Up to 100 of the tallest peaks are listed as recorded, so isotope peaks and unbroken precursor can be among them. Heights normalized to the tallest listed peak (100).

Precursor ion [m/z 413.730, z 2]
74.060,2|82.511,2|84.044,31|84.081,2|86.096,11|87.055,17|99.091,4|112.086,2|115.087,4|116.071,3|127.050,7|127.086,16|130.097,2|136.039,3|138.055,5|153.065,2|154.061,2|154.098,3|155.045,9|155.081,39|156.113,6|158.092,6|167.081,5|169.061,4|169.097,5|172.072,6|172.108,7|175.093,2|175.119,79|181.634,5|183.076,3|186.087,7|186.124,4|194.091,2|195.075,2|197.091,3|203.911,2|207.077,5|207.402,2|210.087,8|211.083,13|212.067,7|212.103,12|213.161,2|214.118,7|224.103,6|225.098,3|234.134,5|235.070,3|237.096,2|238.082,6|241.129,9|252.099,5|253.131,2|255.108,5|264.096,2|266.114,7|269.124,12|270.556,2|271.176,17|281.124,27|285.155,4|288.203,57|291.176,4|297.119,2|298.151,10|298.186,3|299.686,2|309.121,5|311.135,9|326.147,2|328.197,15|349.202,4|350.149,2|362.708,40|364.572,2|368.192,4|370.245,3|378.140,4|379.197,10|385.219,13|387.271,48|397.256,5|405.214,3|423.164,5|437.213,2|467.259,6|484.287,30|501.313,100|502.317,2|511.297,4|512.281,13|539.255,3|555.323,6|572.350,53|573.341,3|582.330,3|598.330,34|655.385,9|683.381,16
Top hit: GNT[Dehydrated]ANVIR, 0.90
Modifications: dehydration on T3 | Chemical formula: C34H59N13O11 | Theoretical neutral mass: 825.4457 Da | Cleavages seen: 7 of 7 | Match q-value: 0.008 | Neutral mass: 825.445 Da
Peak identities: L/I immonium = 86.096, N immonium = 87.055, R-NH3 immonium = 112.086, int. T[Dehydrated]A-CO = 127.086, b2-H2O = 154.061, b2-NH3 = 155.045, int. T[Dehydrated]A = 155.081, y1-NH3 = 158.092, b2 = 172.072, y1 = 175.119, int. AN = 186.087, int. NV-CO = 186.124, int. VI = 213.161, int. NV = 214.118, b3-H2O = 237.096, b3-NH3 = 238.082, b3 = 255.108, int. NT[Dehydrated]A = 269.124, y2-NH3 = 271.176, int. ANV = 285.155, y2 = 288.203, a4 = 298.151, b4-NH3 = 309.121, b4 = 326.147, y6 2+ = 328.197, int. T[Dehydrated]ANV = 368.192, y3-NH3 = 370.245, y7 2+ = 385.219, y3 = 387.271, parent-NH3 2+ = 405.214, b5-NH3 = 423.164, y4-NH3 = 484.287, y4 = 501.313, y4 iso1 = 502.317, b6 = 539.255, y5-NH3 = 555.323, y5 = 572.350, y6 = 655.385

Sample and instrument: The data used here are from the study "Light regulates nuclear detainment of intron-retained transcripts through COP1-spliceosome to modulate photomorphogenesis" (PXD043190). The origin of the sample is Arabidopsis thaliana. Sample details: genotype: DCS3 overexpression (HA tag); treatment: immunoprecipitation bait DCS3 (HA tag). Digestion of the proteins employed trypsin. The spectra come from Orbitrap Fusion, and fragmentation was by HCD.